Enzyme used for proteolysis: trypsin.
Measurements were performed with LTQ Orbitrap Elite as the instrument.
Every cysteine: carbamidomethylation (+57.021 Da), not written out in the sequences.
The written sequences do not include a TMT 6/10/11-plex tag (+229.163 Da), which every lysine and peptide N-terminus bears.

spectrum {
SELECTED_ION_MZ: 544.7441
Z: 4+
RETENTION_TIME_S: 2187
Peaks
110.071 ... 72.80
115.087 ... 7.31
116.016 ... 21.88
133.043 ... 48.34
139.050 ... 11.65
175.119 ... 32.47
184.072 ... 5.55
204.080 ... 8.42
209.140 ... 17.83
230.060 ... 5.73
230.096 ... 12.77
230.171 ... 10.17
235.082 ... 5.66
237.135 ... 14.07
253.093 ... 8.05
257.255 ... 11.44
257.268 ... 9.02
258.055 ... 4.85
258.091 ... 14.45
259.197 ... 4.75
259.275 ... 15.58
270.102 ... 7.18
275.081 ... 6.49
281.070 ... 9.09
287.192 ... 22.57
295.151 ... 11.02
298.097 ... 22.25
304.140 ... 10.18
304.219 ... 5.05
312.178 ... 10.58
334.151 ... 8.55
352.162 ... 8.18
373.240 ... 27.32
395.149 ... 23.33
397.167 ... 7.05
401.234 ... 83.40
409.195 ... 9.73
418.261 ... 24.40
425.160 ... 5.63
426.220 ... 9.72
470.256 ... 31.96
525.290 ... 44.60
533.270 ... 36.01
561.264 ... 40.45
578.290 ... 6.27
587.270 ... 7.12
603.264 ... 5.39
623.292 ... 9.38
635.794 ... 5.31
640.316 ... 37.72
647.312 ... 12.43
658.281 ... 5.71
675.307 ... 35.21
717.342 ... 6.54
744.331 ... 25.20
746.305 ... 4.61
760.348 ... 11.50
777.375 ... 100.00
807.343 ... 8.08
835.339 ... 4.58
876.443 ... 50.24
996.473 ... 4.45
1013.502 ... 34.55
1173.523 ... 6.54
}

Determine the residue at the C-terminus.
Arginine (R).

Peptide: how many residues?
It has 16 residues.

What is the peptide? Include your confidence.
GNCNCAPCHVHDVNHR [99%]

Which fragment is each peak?
175.119: y1
312.178: y2
426.220: y3
525.290: y4
640.316: y5
777.375: y6
876.443: y7
1013.502: y8
1173.523: y9
587.270: y9++
635.794: y10++
287.192: b1
401.234: b2
561.264: b3
675.307: b4
835.339: b5
295.151: y2-NH3
409.195: y3-NH3
623.292: y5-NH3
760.348: y6-NH3
996.473: y8-NH3
658.281: b4-NH3
259.197: a1
373.240: a2
533.270: a3
647.312: a4
807.343: a5
209.140: HV-CO internal
230.096: PC-CO internal
237.135: HV internal
253.093: HD internal
258.091: PC internal
270.102: CH-CO internal
275.081: NC internal
298.097: CH internal
352.162: VHD internal
395.149: PCH internal
397.167: CHV internal
746.305: PCHVHD internal
110.071: imm H
133.043: imm C(cam)
230.171: cleaved tag

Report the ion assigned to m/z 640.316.
The signal at m/z 640.316 corresponds to y5, namely the last 5 residues (DVNHR), charge 1+.

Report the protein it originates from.
Tetraspanin-18 (MGAL_10B049600, A0A8B6H2G9), residues 293 to 308.